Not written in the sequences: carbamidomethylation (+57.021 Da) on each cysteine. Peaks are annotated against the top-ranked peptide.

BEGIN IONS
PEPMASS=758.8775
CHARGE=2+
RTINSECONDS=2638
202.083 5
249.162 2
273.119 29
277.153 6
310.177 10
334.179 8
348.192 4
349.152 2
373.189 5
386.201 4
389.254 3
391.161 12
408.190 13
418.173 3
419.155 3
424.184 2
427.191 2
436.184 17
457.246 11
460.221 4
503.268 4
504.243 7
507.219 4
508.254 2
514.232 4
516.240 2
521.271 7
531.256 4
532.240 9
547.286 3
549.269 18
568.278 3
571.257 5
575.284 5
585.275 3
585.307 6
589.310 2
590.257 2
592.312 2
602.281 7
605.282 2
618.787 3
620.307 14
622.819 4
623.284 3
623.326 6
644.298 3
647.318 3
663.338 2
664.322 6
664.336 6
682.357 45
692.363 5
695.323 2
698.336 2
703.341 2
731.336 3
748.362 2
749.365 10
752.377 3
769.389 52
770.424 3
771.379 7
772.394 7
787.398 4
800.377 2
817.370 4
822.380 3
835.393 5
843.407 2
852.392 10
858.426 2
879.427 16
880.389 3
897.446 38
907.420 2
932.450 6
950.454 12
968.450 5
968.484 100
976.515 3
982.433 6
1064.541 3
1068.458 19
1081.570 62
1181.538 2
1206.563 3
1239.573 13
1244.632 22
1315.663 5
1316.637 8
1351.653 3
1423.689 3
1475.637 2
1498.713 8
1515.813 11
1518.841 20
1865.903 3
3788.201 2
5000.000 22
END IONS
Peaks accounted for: 310.18 y2 +YK; 457.25 y3 +F; 585.31 y4 +Q; 682.36 y5 +P; 769.39 y6 +S; 897.45 y7 +Q; 968.48 y8 +A; 1081.57 y9 +L; 1244.63 y10 +Y; 622.82 y10^2; 1315.66 y11 +A; 202.08 b2 +SN; 273.12 b3 +A; 436.18 b4 +Y; 549.27 b5 +L; 620.31 b6 +A; 748.36 b7 +Q; 835.39 b8 +S; 932.45 b9 +P; 568.28 y4-17; 879.43 y7-18; 1064.54 y9-17; 418.17 b4-18; 419.16 b4-17; 531.26 b5-18; 532.24 b5-17; 731.34 b7-17; 408.19 a4; 521.27 a5; 592.31 a6; 249.16 internal YL-28; 277.15 internal YL; 348.19 internal AYL; 349.15 internal NAY; 373.19 internal PQF; 460.22 internal SPQF
Proposed sequence: SNAYLAQSPQFYK [99%]
Modified residues: none | Calculated mass: 1515.7358 Da | Mass error: +3.1 ppm | Bonds covered: 10 of 12

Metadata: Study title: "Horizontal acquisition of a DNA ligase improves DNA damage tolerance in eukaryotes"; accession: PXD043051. The biological material was derived from Adineta vaga. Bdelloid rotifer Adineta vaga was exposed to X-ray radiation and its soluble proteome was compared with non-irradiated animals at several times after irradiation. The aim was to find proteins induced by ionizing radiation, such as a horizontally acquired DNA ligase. Recorded for this sample: material: whole animal soluble protein extract. Proteolysis: trypsin. Instrument for these spectra: timsTOF Pro.